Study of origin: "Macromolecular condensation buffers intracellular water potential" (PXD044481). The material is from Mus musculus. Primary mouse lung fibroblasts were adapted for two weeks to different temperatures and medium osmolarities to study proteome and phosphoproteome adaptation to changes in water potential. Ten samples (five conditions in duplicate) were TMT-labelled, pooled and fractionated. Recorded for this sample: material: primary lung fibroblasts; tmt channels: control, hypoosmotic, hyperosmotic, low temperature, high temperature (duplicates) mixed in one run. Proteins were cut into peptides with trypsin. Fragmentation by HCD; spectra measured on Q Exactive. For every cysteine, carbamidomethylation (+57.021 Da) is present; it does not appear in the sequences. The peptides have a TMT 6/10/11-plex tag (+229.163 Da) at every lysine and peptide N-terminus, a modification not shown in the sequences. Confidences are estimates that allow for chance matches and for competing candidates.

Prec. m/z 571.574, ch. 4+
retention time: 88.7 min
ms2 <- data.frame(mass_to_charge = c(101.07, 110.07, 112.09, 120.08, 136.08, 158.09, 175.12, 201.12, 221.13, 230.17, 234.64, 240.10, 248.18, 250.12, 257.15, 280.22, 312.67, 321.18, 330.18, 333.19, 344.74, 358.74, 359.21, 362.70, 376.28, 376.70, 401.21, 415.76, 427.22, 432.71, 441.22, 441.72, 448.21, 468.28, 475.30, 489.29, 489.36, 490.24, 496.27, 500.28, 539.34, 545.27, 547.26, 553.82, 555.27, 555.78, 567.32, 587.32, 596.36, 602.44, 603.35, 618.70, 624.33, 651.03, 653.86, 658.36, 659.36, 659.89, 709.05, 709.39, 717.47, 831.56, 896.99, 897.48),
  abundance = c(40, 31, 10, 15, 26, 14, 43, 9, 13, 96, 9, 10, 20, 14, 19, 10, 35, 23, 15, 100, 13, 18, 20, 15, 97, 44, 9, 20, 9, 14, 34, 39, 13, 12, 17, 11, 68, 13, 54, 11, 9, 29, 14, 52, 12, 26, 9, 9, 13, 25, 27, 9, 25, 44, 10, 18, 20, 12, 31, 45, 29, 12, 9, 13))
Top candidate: KENFEVLCKDGTR
Conf.: 0.99
Mods: only the fixed ones
Chemical formula: C91[13C]12H170N23[15N]3O29S
Theoretical neutral mass: 2282.2661 Da
Backbone bonds with an ion: 9 of 12
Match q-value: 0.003
Order taken from the database: K1-E2, C8-K9, G11-T12
Peak labels: 112.09 [imm(R-NH3)], 120.08 [imm(F)], 158.09 [y1-NH3], 175.12 [y1], 230.17 [cleaved tag], 333.19 [y3], 358.74 [b2++], 415.76 [b3++], 448.21 [y4], 489.29 [b4++], 553.82 [b5++], 567.32 [precursor-NH3++++], 603.35 [b6++], 651.03 [b10+++], 653.86 [y9++], 659.89 [b7++]